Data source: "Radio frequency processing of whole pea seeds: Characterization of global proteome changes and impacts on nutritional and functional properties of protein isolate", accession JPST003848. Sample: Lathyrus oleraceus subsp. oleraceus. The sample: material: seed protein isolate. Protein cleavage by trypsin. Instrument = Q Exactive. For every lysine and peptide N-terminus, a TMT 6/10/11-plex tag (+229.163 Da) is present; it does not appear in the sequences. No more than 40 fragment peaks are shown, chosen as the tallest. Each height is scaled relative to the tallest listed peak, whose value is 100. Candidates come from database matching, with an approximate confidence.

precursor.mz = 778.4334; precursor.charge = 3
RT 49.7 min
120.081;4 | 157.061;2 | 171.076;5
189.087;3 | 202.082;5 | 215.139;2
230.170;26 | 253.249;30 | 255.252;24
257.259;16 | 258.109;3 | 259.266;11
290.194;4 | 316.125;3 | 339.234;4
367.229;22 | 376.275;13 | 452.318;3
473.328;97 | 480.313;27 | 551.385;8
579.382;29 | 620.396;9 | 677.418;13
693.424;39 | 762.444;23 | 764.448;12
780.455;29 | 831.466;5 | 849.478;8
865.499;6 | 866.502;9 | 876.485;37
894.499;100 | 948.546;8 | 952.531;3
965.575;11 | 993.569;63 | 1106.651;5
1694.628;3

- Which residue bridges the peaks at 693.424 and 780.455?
  The difference is 87.031, which corresponds to serine (S), residue mass 87.032.

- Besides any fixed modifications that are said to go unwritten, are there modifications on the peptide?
  No, there is none to report.

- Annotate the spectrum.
  376.275 = y1 +K, 473.328 = y2 +P, 620.396 = y3 +F, 677.418 = y4 +G, 764.448 = y5 +S, 865.499 = y6 +T, 952.531 = y7 +S, 367.229 = b1 +H, 480.313 = b2 +L, 579.382 = b3 +V, 290.194 = b3(2+), 693.424 = b4 +N, 780.455 = b5 +S, 894.499 = b6 +N, 993.569 = b7 +V, 1106.651 = b8 +I, 762.444 = b5-18, 876.485 = b6-18, 339.234 = a1, 452.318 = a2, 551.385 = a3, 866.502 = a6, 965.575 = a7, 171.076 = TS-18 internal, 189.087 = TS internal, 202.082 = NS internal, 215.139 = IT internal, 316.125 = NSN internal, 120.081 = F immonium, 230.170 = intact tag

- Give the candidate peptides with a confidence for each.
  HLVNSNVITSSSTSGFPK
Chance of being right: 99%

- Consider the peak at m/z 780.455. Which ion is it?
  It is b5 at m/z 780.455: the first 5 residues (HLVNS), charge 1+.